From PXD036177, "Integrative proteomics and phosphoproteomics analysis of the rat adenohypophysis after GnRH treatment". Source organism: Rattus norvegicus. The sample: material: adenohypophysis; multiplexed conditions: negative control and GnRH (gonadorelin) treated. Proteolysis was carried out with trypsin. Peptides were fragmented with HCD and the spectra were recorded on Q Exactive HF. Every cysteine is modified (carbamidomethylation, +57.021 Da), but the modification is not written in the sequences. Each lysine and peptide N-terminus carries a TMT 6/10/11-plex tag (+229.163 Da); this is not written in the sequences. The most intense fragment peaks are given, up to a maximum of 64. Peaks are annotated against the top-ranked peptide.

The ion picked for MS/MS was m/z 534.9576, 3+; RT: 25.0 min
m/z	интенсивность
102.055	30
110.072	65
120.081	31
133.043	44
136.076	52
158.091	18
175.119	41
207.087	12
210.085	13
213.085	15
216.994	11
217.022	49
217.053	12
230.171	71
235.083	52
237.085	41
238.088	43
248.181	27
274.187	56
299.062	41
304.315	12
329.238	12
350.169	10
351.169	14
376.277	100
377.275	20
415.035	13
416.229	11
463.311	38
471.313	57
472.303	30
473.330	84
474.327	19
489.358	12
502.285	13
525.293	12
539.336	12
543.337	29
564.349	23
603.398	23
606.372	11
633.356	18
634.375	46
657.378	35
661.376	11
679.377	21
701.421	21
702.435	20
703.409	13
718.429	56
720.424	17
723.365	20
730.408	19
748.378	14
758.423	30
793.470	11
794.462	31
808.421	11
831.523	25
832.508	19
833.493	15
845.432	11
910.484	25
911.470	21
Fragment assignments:
| m/z | ion |
|---|---|
| 376.277 | y1 +K |
| 473.330 | y2 +P |
| 633.356 | y3 +C |
| 748.378 | y4 +D |
| 845.432 | y5 +P |
| 472.303 | b2 +EL |
| 543.337 | b3 +A |
| 657.378 | b4 +N |
| 758.423 | b5 +T |
| 102.055 | E immonium |
| 133.043 | C(cam) immonium |
| 230.171 | cleaved tag |
Top hit: ELANTPDCPK
Chance of being right: 99%
Other contenders: none
Molecular formula: C63[13C]8H117N15[15N]2O22S
Calculated monoisotopic mass: 1601.8489 Da
Explained intensity: 28%
Cleavages seen: 8 of 9
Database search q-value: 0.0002
From protein: Phosphatidylinositol transfer protein beta isoform (Pitpnb, P53812)
Protein's organism: Rattus norvegicus
Observed mass: 1601.851 Da
Order taken from the database: E1-L2